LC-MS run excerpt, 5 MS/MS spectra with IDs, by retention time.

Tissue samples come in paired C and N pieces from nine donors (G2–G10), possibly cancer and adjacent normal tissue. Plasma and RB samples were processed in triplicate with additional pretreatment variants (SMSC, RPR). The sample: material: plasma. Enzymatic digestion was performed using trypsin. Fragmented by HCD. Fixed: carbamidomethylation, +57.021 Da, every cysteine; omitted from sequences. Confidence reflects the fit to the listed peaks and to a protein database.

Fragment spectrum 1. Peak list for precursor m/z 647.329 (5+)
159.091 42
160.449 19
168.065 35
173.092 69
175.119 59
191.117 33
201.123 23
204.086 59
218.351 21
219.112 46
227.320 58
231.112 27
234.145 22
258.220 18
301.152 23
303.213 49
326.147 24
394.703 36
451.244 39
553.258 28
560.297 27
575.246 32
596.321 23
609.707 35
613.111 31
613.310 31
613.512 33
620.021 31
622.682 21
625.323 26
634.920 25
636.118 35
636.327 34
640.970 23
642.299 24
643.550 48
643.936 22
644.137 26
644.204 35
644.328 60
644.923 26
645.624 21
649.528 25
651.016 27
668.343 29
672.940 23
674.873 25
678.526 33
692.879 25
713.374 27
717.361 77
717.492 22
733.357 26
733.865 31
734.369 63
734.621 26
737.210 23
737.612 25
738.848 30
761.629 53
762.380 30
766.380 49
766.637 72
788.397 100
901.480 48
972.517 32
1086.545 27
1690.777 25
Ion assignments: 175.12 = y1 | 303.21 = y2 | 717.36 = y6 | 788.40 = y7 | 394.70 = y7^2 | 901.48 = y8 | 451.24 = y8^2 | 972.52 = y9 | 560.30 = y10^2 | 173.09 = b2 | 301.15 = b3 | 668.34 = y12-18^2
Leading candidate: TAQEGDHGSHVYTKALLAYAFALAGNQDKR
Confidence: 0.90
Elemental formula: C142H218N42O45
Neutral mass: 3231.609 Da
Order not fixed by the main ion series: T1-A2, E4-A20, G25-D28

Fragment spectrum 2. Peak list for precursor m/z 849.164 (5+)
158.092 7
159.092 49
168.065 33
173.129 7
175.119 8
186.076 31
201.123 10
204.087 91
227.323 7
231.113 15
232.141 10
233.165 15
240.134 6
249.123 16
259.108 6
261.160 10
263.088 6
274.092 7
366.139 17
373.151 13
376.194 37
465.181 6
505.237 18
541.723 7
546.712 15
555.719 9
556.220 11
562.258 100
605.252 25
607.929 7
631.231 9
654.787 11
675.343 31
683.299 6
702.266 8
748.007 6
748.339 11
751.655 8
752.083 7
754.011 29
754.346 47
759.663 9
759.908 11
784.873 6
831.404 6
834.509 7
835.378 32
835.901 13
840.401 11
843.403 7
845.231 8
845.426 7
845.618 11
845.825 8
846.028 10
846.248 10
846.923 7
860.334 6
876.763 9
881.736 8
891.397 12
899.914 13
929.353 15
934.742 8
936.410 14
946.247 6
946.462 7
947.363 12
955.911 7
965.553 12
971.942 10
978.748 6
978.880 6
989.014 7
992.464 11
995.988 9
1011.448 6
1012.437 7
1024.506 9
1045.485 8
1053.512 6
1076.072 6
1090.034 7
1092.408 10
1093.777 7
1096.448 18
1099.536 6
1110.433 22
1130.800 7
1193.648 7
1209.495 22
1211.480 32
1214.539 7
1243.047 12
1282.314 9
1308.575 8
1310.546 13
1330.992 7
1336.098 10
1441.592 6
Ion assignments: 175.12 = y1 | 232.14 = y2 | 376.19 = y4 | 505.24 = y5 | 562.26 = y6 | 675.34 = y7 | 835.38 = y8 | 1096.45 = y10 | 1211.48 = y11 | 1310.55 = y12 | 1441.59 = y13 | 978.75 = y25^3 | 631.23 = b5 | 702.27 = b6 | 860.33 = b8 | 947.36 = b9 | 1110.43 = b10 | 555.72 = b10^2 | 1209.50 = b11 | 605.25 = b11^2 | 1308.58 = b12 | 654.79 = b12^2 | 683.30 = b13^2 | 955.91 = b17^2 | 158.09 = y1-17 | 929.35 = b9-18 | 465.18 = b9-18^2 | 546.71 = b10-18^2 | 1011.45 = b18-17^2 | 263.09 = int. MM | 159.09 = immonium W | 556.22 = b10^2 isotope
Leading candidate: CFDHAAGTSYVVGETWEKPYQGWMMVDCTCLGEGSGR
Confidence: 0.99
Elemental formula: C182H265N49O59S5
Neutral mass: 4240.784 Da
Order not fixed by the main ion series: C1-A5, G7-T8, E14-E17, K18-M24, C28-T29, G34-S35

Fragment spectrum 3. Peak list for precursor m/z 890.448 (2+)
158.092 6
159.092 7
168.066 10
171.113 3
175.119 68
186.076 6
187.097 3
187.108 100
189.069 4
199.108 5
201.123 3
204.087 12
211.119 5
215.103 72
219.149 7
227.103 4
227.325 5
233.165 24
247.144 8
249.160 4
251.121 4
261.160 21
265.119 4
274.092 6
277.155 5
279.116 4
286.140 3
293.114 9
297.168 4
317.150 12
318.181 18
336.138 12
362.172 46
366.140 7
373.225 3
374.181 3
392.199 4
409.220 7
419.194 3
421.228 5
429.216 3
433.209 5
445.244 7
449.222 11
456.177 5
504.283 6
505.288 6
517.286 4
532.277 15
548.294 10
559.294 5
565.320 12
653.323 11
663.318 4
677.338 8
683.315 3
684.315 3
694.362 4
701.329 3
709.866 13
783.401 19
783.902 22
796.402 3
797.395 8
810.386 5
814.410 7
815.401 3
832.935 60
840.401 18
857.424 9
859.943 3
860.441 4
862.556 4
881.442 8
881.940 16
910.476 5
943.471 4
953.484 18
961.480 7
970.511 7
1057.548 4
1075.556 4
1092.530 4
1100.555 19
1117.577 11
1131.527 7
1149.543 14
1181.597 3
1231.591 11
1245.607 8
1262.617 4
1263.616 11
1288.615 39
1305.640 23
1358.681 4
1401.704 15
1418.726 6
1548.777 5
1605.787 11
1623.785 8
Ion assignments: 175.12 = y1 | 565.32 = y4 | 694.36 = y5 | 857.42 = y6 | 970.51 = y7 | 1117.58 = y8 | 559.29 = y8^2 | 1305.64 = y10 | 653.32 = y10^2 | 1418.73 = y11 | 709.87 = y11^2 | 783.40 = y12^2 | 832.94 = y13^2 | 215.10 = b2 | 362.17 = b3 | 532.28 = b5 | 663.32 = b6 | 810.39 = b7 | 1605.79 = b13 | 158.09 = y1-17 | 548.29 = y4-17 | 677.34 = y5-17 | 840.40 = y6-17 | 953.48 = y7-17 | 1100.56 = y8-17 | 1231.59 = y9-17 | 1288.62 = y10-17 | 1401.70 = y11-17 | 1548.78 = y12-17 | 187.11 = a2 | 504.28 = a5 | 881.44 = p-18^2 | 881.94 = p-17^2 | 171.11 = int. LG | 189.07 = int. GM | 219.15 = int. VF-28 | 233.17 = int. FL-28 | 247.14 = int. VF | 249.16 = int. LY-28 | 251.12 = int. MF-28 | 261.16 = int. FL | 265.12 = int. YE-28 | 277.16 = int. LY | 279.12 = int. MF | 293.11 = int. YE | 318.18 = int. FLG | 336.14 = int. GMF | 392.20 = int. MFL | 449.22 = int. FLGM | 456.18 = int. YEY | 783.90 = y12^2 isotope
Leading candidate: DVFLGMFLYEYARR
Confidence: 0.99
Elemental formula: C84H122N20O21S
Neutral mass: 1778.881 Da
Order not fixed by the main ion series: Y11-R13

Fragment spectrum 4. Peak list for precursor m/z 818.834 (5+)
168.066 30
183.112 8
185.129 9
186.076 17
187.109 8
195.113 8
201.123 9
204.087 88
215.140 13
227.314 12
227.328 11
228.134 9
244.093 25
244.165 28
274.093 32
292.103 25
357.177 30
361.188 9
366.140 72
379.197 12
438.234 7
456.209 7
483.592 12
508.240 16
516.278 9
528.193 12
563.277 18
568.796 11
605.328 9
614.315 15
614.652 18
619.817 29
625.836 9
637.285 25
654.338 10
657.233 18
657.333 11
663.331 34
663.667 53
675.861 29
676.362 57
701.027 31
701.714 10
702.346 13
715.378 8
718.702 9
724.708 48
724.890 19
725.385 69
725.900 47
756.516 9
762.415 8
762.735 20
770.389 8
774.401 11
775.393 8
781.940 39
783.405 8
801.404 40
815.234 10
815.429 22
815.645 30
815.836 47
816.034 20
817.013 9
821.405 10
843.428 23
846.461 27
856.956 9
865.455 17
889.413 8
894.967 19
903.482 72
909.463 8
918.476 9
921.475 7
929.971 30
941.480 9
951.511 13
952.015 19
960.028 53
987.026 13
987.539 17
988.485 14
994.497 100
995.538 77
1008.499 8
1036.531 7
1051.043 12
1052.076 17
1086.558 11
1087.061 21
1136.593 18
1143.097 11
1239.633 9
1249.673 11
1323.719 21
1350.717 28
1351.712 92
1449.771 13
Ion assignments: 244.17 = y2 | 762.42 = y7 | 1136.59 = y10 | 568.80 = y10^2 | 1249.67 = y11 | 1350.72 = y12 | 675.86 = y12^2 | 1449.77 = y13 | 781.94 = y14^2 | 846.46 = y15^2 | 903.48 = y16^2 | 960.03 = y17^2 | 995.54 = y18^2 | 1052.08 = y19^2 | 951.51 = y26^3 | 889.41 = b8 | 988.49 = b9 | 563.28 = b10^2 | 619.82 = b11^2 | 1351.71 = b12 | 676.36 = b12^2 | 724.89 = b13^2 | 483.59 = b13^3 | 865.46 = b16^2 | 929.97 = b17^2 | 994.50 = b18^2 | 1051.04 = b19^2 | 701.03 = b19^3 | 1086.56 = b20^2 | 724.71 = b20^3 | 1143.10 = b21^2 | 843.43 = b23^3 | 894.97 = y16-17^2 | 987.03 = y18-17^2 | 1323.72 = a12 | 815.23 = p-18^5 | 815.43 = p-17^5 | 183.11 = int. VT-18 | 185.13 = int. LA | 195.11 = int. PP | 201.12 = int. VT | 215.14 = int. TL | 228.13 = int. LN | 244.09 = int. NE | 357.18 = int. LNE | 379.20 = int. PPPS | 508.24 = int. PPPSE | 637.29 = int. PPPSEE | 1087.06 = b20^2 isotope
Leading candidate: SGNTFRPEVHLLPPPSEELALNELVTLTCLARGFSPK
Confidence: 0.99
Elemental formula: C183H293N49O55S
Neutral mass: 4089.134 Da
Order not fixed by the main ion series: S1-E8, P14-S16, T28-L30, A31-S35, P36-K37

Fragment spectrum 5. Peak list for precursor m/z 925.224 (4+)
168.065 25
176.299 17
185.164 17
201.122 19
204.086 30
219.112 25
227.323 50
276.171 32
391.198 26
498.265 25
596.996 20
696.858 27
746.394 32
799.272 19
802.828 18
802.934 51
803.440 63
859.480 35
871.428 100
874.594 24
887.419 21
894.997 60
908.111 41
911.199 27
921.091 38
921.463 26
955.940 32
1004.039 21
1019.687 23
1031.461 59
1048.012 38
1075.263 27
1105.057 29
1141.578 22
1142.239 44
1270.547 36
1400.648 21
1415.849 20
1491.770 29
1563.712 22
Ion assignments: 498.27 = y4 | 871.43 = y7 | 1031.46 = y8 | 1400.65 = y11 | 1563.71 = y12 | 1141.58 = y29^3 | 276.17 = b2 | 391.20 = b3 | 696.86 = b12^2 | 1491.77 = b13 | 746.39 = b13^2 | 802.93 = b14^2 | 859.48 = b15^2 | 895.00 = b16^2 | 597.00 = b16^3 | 1004.04 = b18^2 | 1270.55 = y10-17 | 219.11 = int. AF | 803.44 = b14^2 isotope
Leading candidate: FKDLGEENFKALVLIAFAQYLQQCPFEDHVK
Confidence: 0.90
Elemental formula: C172H257N41O48S
Neutral mass: 3696.867 Da
Order not fixed by the main ion series: F1-K2, L4-L12, F17-A18, L21-Q23, P25-E27, D28-K31